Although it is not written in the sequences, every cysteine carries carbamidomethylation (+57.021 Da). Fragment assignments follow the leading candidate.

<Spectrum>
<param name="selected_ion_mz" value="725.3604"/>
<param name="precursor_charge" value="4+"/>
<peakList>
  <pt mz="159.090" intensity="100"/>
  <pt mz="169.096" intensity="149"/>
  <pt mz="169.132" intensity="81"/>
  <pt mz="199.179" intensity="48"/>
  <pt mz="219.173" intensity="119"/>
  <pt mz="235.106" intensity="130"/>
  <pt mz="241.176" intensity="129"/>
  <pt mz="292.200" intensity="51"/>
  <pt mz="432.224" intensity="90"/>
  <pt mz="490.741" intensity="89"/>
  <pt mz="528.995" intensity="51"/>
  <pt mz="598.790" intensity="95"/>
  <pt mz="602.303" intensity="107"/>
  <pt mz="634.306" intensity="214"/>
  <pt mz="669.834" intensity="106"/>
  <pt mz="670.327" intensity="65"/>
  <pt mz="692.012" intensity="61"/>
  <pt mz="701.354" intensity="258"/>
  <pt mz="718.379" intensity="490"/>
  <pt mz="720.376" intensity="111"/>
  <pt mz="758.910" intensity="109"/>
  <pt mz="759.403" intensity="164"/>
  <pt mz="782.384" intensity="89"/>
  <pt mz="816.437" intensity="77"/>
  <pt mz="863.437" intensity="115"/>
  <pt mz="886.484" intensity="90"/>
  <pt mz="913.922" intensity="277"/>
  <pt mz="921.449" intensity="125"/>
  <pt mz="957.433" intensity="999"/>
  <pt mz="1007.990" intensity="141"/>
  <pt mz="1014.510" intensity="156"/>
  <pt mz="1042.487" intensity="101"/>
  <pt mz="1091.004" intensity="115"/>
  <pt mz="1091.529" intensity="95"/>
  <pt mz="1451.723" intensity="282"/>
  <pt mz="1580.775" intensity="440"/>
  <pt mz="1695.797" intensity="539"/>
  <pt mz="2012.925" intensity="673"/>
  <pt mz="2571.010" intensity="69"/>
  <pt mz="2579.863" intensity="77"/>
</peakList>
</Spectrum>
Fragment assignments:
mz,ion
863.437,y7
432.224,y7^2
598.790,y10^2 +FAD
634.306,y11^2 +A
669.834,y12^2 +A
1451.723,y13 +L
1580.775,y14 +E
1695.797,y15 +D
913.922,y16^2 +M
957.433,y17^2 +S
2012.925,y18 +V
1042.487,y19^2 +A
1091.004,y20^2 +P
718.379,b7
886.484,b9 +PA
602.303,b12^2 +VSM
782.384,y14-17^2
701.354,b7-17
169.096,internal PA
Best match: KNFATGVPAVSMDELAAFADSYGQRPR
Confidence in the match: 0.90
Other possibilities: none
Modifications: none | Elemental formula: C127H196N36O40S | Calculated mass: 2897.4130 Da | Precursor mass error: -0.2 ppm | From protein: Immunoglobulin-like domain-containing receptor 2 (ILDR2, Q71H61) | Protein positions: 416-442 | Neutral mass: 2897.412 Da | Residues the ladder does not order: K1-V7, F18-D20, S21-R27

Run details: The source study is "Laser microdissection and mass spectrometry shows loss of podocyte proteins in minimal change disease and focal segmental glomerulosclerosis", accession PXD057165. The sample was prepared from Homo sapiens. Sample conditions: material: kidney glomeruli (laser-microdissected, FFPE biopsy); clinical group: control (time zero kidney transplant). Digest: trypsin. Measurements were performed with Q Exactive as the instrument.